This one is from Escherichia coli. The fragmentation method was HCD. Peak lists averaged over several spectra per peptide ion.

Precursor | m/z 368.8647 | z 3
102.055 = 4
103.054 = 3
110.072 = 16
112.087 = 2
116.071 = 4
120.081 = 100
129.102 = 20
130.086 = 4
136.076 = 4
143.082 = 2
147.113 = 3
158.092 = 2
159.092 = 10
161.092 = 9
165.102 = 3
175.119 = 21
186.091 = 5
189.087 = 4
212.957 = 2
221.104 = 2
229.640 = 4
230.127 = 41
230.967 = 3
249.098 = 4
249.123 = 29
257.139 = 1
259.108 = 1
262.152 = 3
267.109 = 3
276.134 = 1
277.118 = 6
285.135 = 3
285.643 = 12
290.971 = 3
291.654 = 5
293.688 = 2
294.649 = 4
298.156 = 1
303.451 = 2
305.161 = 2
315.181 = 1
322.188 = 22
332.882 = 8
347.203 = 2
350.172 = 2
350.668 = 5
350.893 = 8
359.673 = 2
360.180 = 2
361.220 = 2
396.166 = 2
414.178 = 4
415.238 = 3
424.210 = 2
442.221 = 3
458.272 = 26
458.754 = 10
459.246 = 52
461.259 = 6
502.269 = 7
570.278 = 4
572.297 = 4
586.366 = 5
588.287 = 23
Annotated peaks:
175.119 y1 +R
262.152 y2 +S
361.220 y3 +V
458.272 y4 +P
229.640 y4^2+
586.366 y5 +K
293.688 y5^2+
415.238 y7^2+ +GW
458.754 y8^2+ +S
502.269 y9^2+ +S
189.087 b2 +TS
158.092 y1-NH3
161.092 a2
112.087 immonium R-NH3
159.092 immonium W
First choice: TSSGWKPVSR
Confidence: 99%
Formula: C48H77N15O15 | Share of listed intensity explained: 19% | Order not fixed by the main ion series: G4-W5